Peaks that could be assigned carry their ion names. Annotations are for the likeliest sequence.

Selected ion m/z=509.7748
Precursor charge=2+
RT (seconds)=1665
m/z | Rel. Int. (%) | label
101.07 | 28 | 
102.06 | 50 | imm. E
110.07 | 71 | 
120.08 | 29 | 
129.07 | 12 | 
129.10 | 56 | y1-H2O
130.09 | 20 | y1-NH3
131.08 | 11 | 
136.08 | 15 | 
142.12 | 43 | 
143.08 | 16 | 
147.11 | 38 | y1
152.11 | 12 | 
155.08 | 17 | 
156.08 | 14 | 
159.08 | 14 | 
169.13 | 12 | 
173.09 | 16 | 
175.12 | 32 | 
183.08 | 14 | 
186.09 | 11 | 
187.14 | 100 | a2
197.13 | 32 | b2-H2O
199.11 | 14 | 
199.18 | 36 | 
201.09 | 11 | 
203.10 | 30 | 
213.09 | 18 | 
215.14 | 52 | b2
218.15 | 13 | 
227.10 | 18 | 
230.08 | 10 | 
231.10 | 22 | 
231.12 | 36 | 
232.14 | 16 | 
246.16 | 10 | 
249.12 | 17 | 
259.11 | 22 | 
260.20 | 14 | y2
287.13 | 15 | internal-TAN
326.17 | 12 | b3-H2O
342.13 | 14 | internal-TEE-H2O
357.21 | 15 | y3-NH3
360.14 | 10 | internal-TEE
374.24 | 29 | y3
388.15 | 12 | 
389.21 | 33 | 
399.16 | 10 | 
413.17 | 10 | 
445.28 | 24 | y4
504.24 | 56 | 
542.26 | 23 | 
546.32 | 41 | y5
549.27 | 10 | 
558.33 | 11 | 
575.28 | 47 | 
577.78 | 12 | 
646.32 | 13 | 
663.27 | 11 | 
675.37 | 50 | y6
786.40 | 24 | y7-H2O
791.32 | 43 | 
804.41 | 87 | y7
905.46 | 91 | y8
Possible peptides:
1) ITEETANLK | 0.99
Molecular formula: C43H75N11O17
Monoisotopic mass: 1017.5342 Da
Bonds covered: 8 of 8
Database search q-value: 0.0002
Source protein: Survival of motor neuron-related-splicing factor 30 (Tdrd3, Q9VUH8)
Protein's organism: Drosophila melanogaster
Neutral mass: 1017.535 Da

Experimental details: Biological source: Drosophila melanogaster. Digestion was done with trypsin. Tandem mass spectra were obtained on Q Exactive by means of HCD fragmentation.